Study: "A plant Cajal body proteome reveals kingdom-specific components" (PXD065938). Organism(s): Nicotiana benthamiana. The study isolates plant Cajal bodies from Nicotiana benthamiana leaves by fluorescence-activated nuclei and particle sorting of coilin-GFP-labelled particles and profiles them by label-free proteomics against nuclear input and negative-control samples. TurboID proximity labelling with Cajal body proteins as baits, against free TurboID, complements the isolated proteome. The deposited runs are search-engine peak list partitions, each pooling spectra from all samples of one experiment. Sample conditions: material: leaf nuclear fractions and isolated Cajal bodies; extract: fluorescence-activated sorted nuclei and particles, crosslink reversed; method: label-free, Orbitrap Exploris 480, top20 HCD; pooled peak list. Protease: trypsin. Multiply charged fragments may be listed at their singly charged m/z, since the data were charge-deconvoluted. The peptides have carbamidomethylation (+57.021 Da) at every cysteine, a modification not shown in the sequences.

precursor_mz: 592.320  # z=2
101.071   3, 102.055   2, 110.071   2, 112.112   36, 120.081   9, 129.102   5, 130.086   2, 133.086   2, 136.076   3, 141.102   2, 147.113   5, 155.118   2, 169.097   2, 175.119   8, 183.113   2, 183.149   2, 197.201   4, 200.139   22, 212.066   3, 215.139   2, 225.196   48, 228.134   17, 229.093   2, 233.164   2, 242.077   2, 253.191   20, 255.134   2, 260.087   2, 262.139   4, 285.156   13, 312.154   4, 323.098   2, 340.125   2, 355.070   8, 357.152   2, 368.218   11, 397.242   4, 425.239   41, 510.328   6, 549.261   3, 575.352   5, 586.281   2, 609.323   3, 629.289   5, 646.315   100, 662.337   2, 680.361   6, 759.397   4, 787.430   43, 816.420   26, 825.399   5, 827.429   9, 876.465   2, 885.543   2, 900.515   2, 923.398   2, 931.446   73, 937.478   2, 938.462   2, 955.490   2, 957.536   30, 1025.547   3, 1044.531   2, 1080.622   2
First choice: [Delta:H(2)C(2)]-ILDGLPGSTER
Estimated probability: 0.90
Modifications: an acetaldehyde adduct on the N-terminus; Monoisotopic mass: 1182.6245 Da; Share of listed intensity explained: 59%; Bonds covered: 7 of 10; Neutral mass: 1182.625 Da
Explained peaks:
imm E 102.06
a1+ 112.11
y1+ 175.12
a2+ 225.20
b2+ 253.19
b3+ 368.22
a4+ 397.24
b4+ 425.24
y5+ 549.26
y6-NH3+ 629.29
y6+ 646.32
y7+ 759.40
y8+ 816.42
y9+ 931.45
y10+ 1044.53